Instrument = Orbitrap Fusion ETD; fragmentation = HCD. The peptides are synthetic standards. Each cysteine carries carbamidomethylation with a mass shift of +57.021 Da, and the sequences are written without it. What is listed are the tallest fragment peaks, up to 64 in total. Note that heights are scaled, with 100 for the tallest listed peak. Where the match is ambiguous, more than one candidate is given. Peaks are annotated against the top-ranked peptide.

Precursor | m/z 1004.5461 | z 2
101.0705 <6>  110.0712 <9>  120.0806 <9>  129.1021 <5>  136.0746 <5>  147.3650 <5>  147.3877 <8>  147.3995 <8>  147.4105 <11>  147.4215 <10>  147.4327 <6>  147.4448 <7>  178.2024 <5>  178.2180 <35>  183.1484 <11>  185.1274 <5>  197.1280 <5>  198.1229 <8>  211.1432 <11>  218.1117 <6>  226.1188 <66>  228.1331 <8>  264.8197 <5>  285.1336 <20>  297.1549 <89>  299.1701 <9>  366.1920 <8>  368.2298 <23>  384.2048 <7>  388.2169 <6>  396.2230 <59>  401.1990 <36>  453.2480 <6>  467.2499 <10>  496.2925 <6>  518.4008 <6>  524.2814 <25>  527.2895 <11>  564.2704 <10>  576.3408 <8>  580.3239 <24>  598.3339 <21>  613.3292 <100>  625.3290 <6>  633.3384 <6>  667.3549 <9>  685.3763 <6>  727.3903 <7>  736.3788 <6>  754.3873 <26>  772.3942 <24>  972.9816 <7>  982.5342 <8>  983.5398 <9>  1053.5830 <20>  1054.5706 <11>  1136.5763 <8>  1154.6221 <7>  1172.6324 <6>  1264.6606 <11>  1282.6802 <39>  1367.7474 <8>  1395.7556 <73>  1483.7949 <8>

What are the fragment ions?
{"101.0705": "imm(Q)", "110.0712": "imm(H)", "120.0806": "imm(F)", "183.1484": "int. PL-CO", "185.1274": "int. LA", "198.1229": "int. PQ-CO", "211.1432": "int. PL", "218.1117": "y3", "226.1188": "int. PQ", "228.1331": "int. AVG", "285.1336": "b2", "297.1549": "int. PQA", "299.1701": "y4-H2O", "366.1920": "b3-H2O", "384.2048": "b3", "388.2169": "y5", "396.2230": "int. PQAV", "453.2480": "int. PQAVG", "467.2499": "b4-H2O", "524.2814": "int. PQAVGA", "527.2895": "b10 2+", "580.3239": "b5-H2O", "598.3339": "b5", "613.3292": "y7", "633.3384": "b12-NH3 2+", "667.3549": "b6-H2O", "685.3763": "b6", "754.3873": "b7-H2O", "772.3942": "b7", "982.5342": "b9", "983.5398": "b9 iso1", "1053.5830": "b10", "1054.5706": "b10 iso1", "1154.6221": "b11", "1264.6606": "b12-H2O", "1282.6802": "b12", "1395.7556": "b13"}

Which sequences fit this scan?
HFVTISSPLATQIPQAVGAA
Match confidence: almost certain, 99%

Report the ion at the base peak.
The peak at m/z 613.3292 is the ion y7, which here means the last 7 residues (PQAVGAA), charge 1+.